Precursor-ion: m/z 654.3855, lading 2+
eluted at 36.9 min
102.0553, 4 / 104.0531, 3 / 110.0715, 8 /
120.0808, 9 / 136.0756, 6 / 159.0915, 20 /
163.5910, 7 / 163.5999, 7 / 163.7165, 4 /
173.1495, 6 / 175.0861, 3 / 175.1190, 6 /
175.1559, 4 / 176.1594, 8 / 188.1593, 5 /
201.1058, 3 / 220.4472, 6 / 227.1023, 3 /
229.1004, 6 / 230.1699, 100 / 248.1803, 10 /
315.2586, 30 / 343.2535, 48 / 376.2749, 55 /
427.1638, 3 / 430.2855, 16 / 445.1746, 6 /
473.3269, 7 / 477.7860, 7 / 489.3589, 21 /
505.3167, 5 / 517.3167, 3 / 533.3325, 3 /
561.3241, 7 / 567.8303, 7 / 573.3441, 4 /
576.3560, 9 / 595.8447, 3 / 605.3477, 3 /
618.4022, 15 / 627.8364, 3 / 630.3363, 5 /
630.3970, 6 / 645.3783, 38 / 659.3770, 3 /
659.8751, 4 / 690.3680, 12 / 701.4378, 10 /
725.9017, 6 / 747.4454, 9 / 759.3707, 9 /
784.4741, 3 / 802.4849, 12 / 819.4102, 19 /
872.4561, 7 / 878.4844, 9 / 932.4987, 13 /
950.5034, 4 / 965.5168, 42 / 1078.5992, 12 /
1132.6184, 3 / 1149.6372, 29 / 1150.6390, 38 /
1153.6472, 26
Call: (tmt)-ISMEELK(tmt) [99%]
Modified residues: a TMT 6/10/11-plex tag on the N-terminus and a TMT 6/10/11-plex tag on K7; Formula: C52[13C]8H104N10[15N]2O17S; Share of listed intensity explained: 55%; Cleavages seen: 6 of 6; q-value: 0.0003; Protein match: RNA polymerase factor sigma-54 (rpoN, A0A6P1ZBH7); Protein positions: 235-241; Stretches of unproven order: none
Peaks accounted for: 102.0553 = imm. E, 104.0531 = imm. M, 230.1699 = whole tag, 315.2586 = a1, 343.2535 = b1, 376.2749 = y1, 430.2855 = b2, 489.3589 = y2, 533.3325 = a3, 561.3241 = b3, 618.4022 = y3, 645.3783 = precursor-H2O++, 690.3680 = b4, 747.4454 = y4, 819.4102 = b5, 878.4844 = y5, 932.4987 = b6, 965.5168 = y6

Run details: The sample material stems from Oceanidesulfovibrio marinus. Conditions of this sample: run type: fraction series; strain: CS1; material: cells. The proteins underwent trypsin digestion. The instrument in this experiment was Q Exactive Plus; ions were fragmented by HCD.